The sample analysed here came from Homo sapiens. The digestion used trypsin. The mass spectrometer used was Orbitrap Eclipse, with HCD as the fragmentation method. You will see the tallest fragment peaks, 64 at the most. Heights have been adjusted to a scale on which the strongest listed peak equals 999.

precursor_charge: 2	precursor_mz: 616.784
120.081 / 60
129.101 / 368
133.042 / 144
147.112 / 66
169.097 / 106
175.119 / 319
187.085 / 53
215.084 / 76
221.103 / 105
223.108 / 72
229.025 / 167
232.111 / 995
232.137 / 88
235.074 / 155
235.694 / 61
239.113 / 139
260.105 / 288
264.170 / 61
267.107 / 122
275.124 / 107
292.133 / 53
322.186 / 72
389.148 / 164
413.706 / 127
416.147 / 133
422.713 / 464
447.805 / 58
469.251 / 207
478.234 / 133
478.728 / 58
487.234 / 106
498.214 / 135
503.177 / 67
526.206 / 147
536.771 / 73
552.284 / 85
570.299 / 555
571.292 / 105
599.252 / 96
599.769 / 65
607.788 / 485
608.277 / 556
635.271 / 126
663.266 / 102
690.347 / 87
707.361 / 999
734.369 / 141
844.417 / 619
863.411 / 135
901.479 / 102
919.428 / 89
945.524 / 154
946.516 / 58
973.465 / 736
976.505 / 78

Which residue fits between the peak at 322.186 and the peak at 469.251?
The residue mass of phenylalanine (F) is 147.068, which matches the gap of 147.065.

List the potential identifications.
  C(cam)VEHHTFFR [99%]

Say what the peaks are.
{"Imm-F": 120.081, "a1": 133.042, "y1": 175.119, "internal-HT-H2O": 221.103, "a2": 232.111, "internal-HT": 239.113, "b2": 260.105, "internal-EH": 267.107, "internal-HH": 275.124, "y2": 322.186, "b3": 389.148, "y6-H2O 2+": 413.706, "y6 2+": 422.713, "y3": 469.251, "y7-H2O 2+": 478.234, "y7 2+": 487.234, "a4": 498.214, "b4": 526.206, "y8 2+": 536.771, "y4": 570.299, "parent-NH3 2+": 608.277, "a5": 635.271, "b5": 663.266, "y5": 707.361, "y6": 844.417, "y7": 973.465}

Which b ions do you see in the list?
b2, b3, b4 and b5.

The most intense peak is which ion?
m/z 707.361: y5, the last 5 residues (HTFFR), charge 1+.